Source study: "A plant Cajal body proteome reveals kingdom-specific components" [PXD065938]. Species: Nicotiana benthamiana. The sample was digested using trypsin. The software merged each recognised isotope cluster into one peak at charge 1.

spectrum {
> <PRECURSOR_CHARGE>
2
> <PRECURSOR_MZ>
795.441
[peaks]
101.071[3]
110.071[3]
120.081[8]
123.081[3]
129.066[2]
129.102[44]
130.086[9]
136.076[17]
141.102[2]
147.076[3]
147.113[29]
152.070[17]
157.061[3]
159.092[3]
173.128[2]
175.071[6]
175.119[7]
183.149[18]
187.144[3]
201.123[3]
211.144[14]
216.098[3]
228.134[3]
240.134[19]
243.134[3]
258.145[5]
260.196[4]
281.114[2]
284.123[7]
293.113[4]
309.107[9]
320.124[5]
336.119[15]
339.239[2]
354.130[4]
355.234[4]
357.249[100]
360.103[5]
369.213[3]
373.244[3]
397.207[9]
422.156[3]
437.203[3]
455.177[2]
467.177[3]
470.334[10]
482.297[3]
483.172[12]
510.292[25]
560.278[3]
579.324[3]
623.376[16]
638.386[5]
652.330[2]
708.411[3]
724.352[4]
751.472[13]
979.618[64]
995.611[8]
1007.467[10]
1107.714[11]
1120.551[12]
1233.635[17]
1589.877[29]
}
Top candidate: no confident match
Precursor neutral mass: 1588.867 Da